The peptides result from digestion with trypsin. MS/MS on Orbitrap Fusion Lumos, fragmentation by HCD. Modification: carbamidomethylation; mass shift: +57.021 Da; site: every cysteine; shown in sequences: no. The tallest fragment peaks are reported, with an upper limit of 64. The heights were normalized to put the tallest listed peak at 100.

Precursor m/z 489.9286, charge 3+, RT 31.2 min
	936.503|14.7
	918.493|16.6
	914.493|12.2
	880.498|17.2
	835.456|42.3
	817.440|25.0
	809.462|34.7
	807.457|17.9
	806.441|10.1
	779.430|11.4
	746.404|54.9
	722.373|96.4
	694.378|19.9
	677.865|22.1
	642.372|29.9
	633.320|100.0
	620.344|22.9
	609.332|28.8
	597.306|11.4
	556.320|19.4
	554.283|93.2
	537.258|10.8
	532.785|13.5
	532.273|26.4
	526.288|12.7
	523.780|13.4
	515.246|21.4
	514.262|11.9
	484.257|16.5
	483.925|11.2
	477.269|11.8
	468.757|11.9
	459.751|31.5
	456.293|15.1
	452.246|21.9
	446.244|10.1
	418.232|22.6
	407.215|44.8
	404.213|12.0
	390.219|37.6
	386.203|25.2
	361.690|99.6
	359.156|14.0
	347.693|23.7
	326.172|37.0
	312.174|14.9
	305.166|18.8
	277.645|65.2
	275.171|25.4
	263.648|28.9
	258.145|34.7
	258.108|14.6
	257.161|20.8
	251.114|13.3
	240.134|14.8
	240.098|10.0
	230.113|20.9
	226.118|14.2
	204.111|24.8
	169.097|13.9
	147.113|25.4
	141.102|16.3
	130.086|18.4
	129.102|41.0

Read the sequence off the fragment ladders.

The precursor sits at m/z 489.9286 with charge 3+, so the neutral mass is 1466.764 Da.

The y ions, taken from the C-terminus, build up from water plus a proton (19.018):
y1 147.113: +128.095 = K
y2 275.171: +128.058 = Q
y3 404.213: +129.042 = E
y4 532.273: +128.060 = Q
y5 633.320: +101.047 = T
y6 746.404: +113.084 = L/I
y7 817.440: +71.036 = A
y8 914.493: +97.053 = P
Intact peptide (MH+) less the final y ion: 553.28 = an unread stretch

b-ion series, N-terminus onward, starting at 1.007 (a proton):
b2 251.114: +250.107 = perhaps S + Y (order unknown)
b3 407.215: +156.101 = R
b4 554.283: +147.068 = F
b6 722.373: +168.090 = perhaps A + P (order unknown)
b7 835.456: +113.083 = L/I
b8 936.503: +101.047 = T

So far the sequence reads {250.107}RFPALTQEQK, with masses in place of the unread parts. Leu and Ile weigh the same, so both are written L.

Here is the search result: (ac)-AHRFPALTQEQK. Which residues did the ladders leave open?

The gap of 250.107 is (ac)-AH, calculated 250.107.
The whole peptide comes to 1466.763 Da, against 1466.764 measured.

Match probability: 99%
Assignments: y1 at 147.113, y2 at 275.171, y3 at 404.213, y4 at 532.273, y5 at 633.320, y6 at 746.404, y7 at 817.440, y8 at 914.493, y10^2 at 609.332, y11^2 at 677.865, y11^3 at 452.246, b2 at 251.114, b3 at 407.215, b3^2 at 204.111, b4 at 554.283, b4^2 at 277.645, b5^2 at 326.172, b6 at 722.373, b6^2 at 361.690, b7 at 835.456, b7^2 at 418.232, b8 at 936.503, b8^2 at 468.757, b9^2 at 532.785, b10^2 at 597.306, y1-18 at 129.102, y1-17 at 130.086, y2-18 at 257.161, y2-17 at 258.145, y3-18 at 386.203, y4-18 at 514.262, y4-17 at 515.246, b4-17 at 537.258, b8-18 at 918.493, b8-18^2 at 459.751, b9-18^2 at 523.780, a4 at 526.288, a6 at 694.378, a7 at 807.457, precursor-18^3 at 483.925, precursor-17^3 at 484.257, PA-28 internal at 141.102, PA internal at 169.097, TQ internal at 230.113, QE-18 internal at 240.098, QE internal at 258.108, TQE internal at 359.156